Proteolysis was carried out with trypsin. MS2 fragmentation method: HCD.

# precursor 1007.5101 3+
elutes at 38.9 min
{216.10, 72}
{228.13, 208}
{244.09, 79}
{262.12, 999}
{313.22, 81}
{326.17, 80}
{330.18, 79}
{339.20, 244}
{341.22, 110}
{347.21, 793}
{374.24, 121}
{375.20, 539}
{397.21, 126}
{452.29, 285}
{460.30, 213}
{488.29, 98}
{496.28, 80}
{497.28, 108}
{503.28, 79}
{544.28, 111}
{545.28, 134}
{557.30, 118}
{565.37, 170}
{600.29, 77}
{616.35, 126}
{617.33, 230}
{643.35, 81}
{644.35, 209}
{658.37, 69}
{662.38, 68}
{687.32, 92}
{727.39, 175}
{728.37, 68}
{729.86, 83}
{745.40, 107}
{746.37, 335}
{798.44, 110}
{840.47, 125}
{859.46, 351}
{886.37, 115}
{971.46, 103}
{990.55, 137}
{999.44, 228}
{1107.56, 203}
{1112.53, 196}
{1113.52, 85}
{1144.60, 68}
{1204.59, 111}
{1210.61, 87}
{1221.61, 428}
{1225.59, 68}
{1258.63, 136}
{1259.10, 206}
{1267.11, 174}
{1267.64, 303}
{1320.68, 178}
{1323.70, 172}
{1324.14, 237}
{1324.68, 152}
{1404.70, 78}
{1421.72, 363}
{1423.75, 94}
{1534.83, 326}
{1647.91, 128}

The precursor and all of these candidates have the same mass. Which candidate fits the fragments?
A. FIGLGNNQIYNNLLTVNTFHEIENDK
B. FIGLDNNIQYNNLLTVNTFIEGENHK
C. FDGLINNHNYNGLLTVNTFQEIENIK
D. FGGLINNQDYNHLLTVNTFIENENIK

Pick D, FGGLINNQDYNHLLTVNTFIENENIK.

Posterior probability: 99%
Labelled peaks:
216.10 → NT internal
228.13 → IN internal
244.09 → QD internal
262.12 → b3
341.22 → LIN internal
347.21 → a4
374.24 → y3
375.20 → b4
460.30 → a5
488.29 → b5
503.28 → y4
545.28 → y9-H2O++
600.29 → y5-NH3
617.33 → y5
687.32 → b12++
746.37 → y6
859.46 → y7
1107.56 → y9
1204.59 → y10-NH3
1221.61 → y10
1258.63 → y21-NH3++
1267.11 → y21++
1320.68 → y11
1324.14 → b23++
1404.70 → y12-NH3
1421.72 → y12
1534.83 → y13
1647.91 → y14